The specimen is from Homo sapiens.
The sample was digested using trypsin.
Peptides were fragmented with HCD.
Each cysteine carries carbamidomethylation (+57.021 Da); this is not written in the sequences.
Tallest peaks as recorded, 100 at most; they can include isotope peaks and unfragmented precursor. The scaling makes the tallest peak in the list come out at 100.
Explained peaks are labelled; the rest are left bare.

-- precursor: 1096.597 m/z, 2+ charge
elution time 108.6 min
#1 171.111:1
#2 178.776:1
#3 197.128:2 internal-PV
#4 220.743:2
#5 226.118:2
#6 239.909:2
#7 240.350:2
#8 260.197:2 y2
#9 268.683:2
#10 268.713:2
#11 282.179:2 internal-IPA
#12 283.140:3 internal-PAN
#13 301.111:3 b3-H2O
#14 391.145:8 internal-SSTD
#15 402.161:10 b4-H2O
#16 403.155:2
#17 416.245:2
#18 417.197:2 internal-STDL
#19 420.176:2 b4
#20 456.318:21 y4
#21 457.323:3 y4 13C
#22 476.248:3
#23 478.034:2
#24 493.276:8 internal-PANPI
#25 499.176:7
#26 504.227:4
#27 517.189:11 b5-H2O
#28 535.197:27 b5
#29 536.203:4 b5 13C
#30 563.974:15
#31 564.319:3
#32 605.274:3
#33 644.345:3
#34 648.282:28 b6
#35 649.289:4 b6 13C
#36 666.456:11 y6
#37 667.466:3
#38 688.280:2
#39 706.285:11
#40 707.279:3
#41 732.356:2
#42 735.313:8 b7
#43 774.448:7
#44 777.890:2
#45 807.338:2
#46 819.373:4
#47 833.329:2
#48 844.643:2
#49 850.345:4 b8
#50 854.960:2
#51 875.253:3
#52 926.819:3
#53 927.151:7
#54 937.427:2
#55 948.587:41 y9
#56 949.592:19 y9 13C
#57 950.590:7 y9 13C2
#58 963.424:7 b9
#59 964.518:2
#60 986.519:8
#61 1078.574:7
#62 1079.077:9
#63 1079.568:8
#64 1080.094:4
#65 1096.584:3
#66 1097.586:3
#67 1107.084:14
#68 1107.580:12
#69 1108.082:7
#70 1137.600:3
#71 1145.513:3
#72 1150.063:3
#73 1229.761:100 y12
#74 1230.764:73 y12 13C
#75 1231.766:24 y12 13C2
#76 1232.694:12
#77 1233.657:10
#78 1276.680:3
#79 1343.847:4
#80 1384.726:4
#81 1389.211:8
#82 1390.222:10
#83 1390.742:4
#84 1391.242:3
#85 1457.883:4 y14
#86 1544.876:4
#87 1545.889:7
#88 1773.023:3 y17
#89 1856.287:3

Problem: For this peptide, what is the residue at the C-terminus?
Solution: K, lysine.

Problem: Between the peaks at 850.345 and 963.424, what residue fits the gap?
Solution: The step is 113.079; leucine or isoleucine (L/I) has residue mass 113.084 and matches it.

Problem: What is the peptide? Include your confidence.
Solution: (carb)-TSSTDLSDIPALPANPIPVIK (99%)

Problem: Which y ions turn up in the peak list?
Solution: y2, y4, y6, y9, y12, y14 and y17.

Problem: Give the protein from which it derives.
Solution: Poly(A) polymerase alpha (PAPOLA, P51003), residues 716 to 736.

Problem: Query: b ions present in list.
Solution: b4, b5, b6, b7, b8 and b9.

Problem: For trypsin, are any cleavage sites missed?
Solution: None were missed.